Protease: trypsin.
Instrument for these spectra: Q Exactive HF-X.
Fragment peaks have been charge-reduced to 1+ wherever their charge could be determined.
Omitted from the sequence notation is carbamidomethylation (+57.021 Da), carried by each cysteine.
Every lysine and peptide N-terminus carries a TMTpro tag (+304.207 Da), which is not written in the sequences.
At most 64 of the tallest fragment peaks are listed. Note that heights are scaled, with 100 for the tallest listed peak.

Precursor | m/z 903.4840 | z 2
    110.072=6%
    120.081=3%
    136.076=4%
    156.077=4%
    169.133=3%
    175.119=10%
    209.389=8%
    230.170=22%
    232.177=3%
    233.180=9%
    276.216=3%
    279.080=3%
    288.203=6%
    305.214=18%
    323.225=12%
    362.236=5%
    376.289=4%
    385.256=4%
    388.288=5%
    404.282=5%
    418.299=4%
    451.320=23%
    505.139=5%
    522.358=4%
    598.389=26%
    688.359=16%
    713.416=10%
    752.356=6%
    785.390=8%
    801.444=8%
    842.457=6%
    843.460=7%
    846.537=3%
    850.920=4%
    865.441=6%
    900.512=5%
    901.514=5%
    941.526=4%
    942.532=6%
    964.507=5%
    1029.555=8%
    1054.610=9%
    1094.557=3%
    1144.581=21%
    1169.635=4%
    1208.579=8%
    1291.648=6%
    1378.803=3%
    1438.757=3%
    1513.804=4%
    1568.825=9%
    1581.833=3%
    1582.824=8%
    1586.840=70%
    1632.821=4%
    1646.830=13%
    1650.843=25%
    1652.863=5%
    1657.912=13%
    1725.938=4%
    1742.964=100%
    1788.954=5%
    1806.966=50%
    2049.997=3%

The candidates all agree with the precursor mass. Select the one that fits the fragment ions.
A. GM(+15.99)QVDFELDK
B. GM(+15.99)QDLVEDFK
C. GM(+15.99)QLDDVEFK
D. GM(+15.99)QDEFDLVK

The answer is B.

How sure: firm
Ion assignments: 451.320 = y1; 598.389 = y2; 713.416 = y3; 842.457 = y4; 941.526 = y5; 1054.610 = y6; 1169.635 = y7; 362.236 = b1; 752.356 = b4; 865.441 = b5; 964.507 = b6; 1208.579 = b8; 688.359 = b4-CH4SO; 801.444 = b5-CH4SO; 900.512 = b6-CH4SO; 1029.555 = b7-CH4SO; 1144.581 = b8-CH4SO; 1291.648 = b9-CH4SO; 120.081 = Imm-F; 305.214 = whole tag; 901.514 = b6-CH4SO iso1